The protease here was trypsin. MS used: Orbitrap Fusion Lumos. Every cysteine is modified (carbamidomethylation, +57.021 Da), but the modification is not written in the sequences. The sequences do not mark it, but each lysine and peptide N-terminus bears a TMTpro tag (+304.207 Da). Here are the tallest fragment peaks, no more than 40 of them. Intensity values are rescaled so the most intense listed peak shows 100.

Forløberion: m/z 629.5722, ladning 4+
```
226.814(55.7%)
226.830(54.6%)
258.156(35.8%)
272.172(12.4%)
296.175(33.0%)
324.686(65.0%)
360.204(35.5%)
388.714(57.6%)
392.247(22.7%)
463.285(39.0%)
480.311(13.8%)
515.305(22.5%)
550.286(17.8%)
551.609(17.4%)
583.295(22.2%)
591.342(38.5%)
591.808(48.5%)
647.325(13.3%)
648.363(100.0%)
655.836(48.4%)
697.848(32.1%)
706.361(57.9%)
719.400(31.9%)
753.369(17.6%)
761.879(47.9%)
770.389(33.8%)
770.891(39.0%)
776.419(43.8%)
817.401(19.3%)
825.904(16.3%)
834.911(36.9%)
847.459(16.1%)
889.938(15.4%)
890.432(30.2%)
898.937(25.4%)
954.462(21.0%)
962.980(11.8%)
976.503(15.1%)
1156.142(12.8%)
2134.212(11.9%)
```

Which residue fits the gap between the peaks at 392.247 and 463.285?
Observed difference: 71.038. Matching residue: alanine (A). Residue mass: 71.037.

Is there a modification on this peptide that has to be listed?
Yes, the peptide has deamidation on Q8.

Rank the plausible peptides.
SAQGAGAQ(deam)QTQGGGQRPDSRPR
Confidence: confident

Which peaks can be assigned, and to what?
272.172 y2, 515.305 y4, 258.156 y4²⁺, 591.808 y11²⁺, 655.836 y12²⁺, 706.361 y13²⁺, 770.389 y14²⁺, 834.911 y15²⁺, 898.937 y17²⁺, 392.247 b1, 463.285 b2, 591.342 b3, 648.363 b4, 719.400 b5, 776.419 b6, 847.459 b7, 976.503 b8, 583.295 y11-NH3²⁺, 647.325 y12-NH3²⁺, 697.848 y13-NH3²⁺, 761.879 y14-NH3²⁺, 825.904 y15-H2O²⁺, 889.938 y17-H2O²⁺, 890.432 y17-NH3²⁺, 954.462 y19-NH3²⁺, 770.891 y14²⁺ isotope

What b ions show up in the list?
b1, b2, b3, b4, b5, b6, b7 and b8.

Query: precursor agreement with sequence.
Theoretical m/z 629.5725; mass error -0.4 ppm.